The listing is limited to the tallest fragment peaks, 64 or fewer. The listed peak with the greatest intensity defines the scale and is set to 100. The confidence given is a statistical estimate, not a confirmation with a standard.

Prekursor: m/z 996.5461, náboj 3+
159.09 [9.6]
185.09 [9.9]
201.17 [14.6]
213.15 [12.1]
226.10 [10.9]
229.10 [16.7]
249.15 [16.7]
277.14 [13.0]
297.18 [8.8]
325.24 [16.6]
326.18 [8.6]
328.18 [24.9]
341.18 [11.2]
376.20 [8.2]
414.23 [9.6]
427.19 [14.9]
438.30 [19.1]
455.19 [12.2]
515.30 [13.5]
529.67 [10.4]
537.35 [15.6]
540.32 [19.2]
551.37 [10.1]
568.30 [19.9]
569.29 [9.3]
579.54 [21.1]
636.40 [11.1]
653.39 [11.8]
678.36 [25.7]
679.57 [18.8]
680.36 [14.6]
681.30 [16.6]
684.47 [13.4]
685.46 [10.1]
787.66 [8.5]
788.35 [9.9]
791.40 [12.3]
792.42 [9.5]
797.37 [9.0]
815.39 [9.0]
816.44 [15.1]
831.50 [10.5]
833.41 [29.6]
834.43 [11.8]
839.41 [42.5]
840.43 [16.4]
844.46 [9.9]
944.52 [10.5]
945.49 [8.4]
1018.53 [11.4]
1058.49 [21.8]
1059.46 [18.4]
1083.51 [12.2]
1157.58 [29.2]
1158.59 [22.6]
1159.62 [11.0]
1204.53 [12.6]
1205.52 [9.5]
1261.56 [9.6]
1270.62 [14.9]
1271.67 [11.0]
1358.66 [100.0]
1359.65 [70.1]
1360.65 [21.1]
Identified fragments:
159.09 immonium W
249.15 a2
277.14 b2
414.23 y3
515.30 y4
678.36 y5
791.40 y6
815.39 b7-H2O or b15²⁺
833.41 b7
834.43 b7 iso1
1018.53 y8
1058.49 b10
1059.46 b10 iso1
1157.58 b11
1158.59 b11 iso1
1204.53 y9
1205.52 y9 iso1
1261.56 y10
1270.62 b12
1271.67 b12 iso1
1358.66 y11
1359.65 y11 iso1
Putative peptide: YIETLNVPGAVLVFLPGWNLIYTMQK(+8.01) (0.99)
Modifications: a heavy SILAC label on K26 | Chemical formula: C137[13C]6H219N29[15N]2O36S | Protein match: ATP-dependent RNA helicase A (DHX9, Q08211) | Protein positions: 643-668 | Organism: Homo sapiens | Measured neutral mass: 2986.616 Da

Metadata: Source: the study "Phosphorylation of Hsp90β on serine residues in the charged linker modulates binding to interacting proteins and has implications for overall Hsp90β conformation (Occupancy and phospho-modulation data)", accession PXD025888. The sample was obtained from Homo sapiens. The experiment used Orbitrap Fusion as its mass spectrometer. Fragment m/z values are accurate only to about 0.5.